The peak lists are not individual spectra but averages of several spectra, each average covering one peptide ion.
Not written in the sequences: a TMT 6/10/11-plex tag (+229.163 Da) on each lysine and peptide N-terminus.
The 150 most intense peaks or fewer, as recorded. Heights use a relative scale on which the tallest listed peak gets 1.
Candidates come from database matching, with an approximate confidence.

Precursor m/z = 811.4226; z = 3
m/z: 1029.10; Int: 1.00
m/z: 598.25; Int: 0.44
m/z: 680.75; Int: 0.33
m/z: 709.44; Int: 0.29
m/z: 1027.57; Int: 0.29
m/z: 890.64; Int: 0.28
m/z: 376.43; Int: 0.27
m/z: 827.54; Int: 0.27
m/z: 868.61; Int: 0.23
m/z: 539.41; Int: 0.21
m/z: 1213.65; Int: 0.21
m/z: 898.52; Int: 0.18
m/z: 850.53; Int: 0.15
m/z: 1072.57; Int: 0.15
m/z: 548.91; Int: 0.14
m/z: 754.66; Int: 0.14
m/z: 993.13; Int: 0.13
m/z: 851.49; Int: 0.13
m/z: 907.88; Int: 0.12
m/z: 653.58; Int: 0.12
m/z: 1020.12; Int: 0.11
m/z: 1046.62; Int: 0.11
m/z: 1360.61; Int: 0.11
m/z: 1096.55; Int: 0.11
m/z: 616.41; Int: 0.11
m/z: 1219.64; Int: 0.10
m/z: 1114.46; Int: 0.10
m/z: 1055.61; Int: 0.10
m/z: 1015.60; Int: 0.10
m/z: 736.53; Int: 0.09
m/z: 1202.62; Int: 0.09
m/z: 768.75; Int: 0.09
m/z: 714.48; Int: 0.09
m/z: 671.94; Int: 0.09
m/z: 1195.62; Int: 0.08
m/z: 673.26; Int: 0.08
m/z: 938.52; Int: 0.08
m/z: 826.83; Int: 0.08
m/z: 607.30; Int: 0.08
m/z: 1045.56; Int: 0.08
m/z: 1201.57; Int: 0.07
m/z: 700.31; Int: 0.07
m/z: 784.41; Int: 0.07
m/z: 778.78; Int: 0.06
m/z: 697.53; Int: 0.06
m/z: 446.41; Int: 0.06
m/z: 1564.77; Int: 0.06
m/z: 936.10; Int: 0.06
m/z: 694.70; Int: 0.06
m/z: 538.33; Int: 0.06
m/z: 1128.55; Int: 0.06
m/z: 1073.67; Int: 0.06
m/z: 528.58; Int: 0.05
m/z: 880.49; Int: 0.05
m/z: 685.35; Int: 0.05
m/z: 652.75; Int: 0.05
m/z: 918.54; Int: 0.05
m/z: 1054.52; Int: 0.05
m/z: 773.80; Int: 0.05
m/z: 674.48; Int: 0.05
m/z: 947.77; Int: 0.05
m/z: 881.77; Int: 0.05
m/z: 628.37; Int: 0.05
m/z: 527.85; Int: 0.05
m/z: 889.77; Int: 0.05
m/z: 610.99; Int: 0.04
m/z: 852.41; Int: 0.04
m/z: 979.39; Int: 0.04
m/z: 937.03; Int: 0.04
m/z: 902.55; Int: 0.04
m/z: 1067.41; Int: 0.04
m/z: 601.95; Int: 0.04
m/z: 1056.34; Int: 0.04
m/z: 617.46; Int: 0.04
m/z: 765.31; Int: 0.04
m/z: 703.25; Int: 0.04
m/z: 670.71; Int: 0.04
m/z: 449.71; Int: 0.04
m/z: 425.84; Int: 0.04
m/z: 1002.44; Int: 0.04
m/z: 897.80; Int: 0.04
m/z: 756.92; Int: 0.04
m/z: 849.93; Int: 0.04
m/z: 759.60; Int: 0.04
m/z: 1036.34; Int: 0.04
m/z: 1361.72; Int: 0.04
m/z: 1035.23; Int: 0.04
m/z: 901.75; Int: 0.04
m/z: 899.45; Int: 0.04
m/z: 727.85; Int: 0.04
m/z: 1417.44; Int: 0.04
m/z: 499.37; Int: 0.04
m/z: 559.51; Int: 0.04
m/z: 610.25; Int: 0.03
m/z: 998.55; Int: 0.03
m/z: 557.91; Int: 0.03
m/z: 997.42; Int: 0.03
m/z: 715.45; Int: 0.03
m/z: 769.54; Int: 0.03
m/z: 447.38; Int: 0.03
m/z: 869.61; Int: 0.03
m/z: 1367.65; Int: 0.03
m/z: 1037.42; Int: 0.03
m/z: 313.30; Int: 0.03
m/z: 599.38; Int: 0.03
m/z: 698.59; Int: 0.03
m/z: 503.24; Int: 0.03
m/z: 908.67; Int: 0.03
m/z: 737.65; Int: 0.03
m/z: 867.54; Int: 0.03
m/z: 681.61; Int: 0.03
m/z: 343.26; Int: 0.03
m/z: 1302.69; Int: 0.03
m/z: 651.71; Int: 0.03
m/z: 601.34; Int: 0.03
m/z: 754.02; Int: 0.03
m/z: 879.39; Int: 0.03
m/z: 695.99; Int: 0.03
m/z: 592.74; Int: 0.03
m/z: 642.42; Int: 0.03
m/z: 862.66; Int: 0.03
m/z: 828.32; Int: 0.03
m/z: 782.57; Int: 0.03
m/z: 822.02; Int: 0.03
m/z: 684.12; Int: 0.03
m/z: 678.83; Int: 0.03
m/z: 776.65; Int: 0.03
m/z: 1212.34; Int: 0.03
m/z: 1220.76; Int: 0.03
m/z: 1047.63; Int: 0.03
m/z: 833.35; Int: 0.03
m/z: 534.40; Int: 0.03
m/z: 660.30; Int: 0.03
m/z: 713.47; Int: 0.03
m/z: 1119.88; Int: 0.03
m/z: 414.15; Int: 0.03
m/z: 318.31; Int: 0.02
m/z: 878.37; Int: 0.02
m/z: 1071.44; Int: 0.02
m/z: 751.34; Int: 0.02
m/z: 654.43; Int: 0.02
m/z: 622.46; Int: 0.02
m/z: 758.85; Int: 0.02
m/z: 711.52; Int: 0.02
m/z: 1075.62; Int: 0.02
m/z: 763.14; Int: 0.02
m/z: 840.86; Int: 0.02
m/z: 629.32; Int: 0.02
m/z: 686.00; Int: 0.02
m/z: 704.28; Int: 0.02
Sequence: AAINDIAESVM[+15.9949]GFNTNYK
Estimated probability: 99%
Formula: C101[13C]8H172N24[15N]2O34S | Calculated monoisotopic mass: 2431.2459 Da | Bond coverage: 13 of 17
Explained peaks: 376.43 is y1, 539.41 is y2, 548.91 is b9-18^2, 598.25 is b10-18^2, 653.58 is y3, 654.43 is y3+i, 671.94 is b11-18^2, 680.75 is b11^2, 709.44 is b12^2, 714.48 is b5, 715.45 is b5+i, 736.53 is y4-18, 737.65 is y4-18+i, 754.66 is y4, 827.54 is b6, 850.53 is y5-18, 868.61 is y5, 869.61 is y5+i, 890.64 is b15^2, 898.52 is b7, 899.45 is b7+i, 938.52 is b16-18^2, 1015.60 is y6, 1020.12 is b17-18^2, 1027.57 is b8, 1029.10 is b17^2, 1055.61 is y7-17, 1072.57 is y7, 1073.67 is y7+i, 1096.55 is b9-18, 1114.46 is b9, 1195.62 is b10-18, 1202.62 is y8-17, 1213.65 is b10, 1219.64 is y8, 1220.76 is y8+i, 1360.61 is b11, 1361.72 is b11+i, 1564.77 is b13

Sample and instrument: Sample species: Zea mays. MS2 fragmentation method: CID. Fragment m/z values are accurate only to about 0.5.